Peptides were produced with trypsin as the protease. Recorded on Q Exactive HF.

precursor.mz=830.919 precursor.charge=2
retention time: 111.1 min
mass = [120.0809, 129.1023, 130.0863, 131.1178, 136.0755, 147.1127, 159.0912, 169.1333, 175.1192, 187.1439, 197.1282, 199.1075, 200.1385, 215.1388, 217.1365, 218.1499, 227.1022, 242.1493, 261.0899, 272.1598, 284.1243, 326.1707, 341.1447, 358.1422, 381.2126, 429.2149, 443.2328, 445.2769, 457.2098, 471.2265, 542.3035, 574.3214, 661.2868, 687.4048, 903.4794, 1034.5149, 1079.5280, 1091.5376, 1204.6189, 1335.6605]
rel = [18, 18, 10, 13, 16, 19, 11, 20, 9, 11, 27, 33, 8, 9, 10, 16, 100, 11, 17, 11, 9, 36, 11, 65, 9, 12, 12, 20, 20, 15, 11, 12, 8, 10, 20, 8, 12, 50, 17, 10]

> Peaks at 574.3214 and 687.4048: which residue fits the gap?
The gap comes to 113.0834. The residue that fits is leucine or isoleucine (L/I), residue mass 113.0841.

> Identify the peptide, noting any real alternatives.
{"VPEMIGMSELENLAK": "99%"}

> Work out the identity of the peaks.
mz,ion
147.1127,y1
218.1499,y2
445.2769,y4
574.3214,y5
687.4048,y6
903.4794,y8
1034.5149,y9
1091.5376,y10
1204.6189,y11
1335.6605,y12
197.1282,b2
326.1707,b3
457.2098,b4
129.1023,y1-H2O
130.0863,y1-NH3
200.1385,y2-H2O
443.2328,y8-H2O++
169.1333,a2
429.2149,a4
199.1075,int PE-CO
227.1022,int PE
261.0899,int EM
358.1422,int PEM
471.2265,int PEMI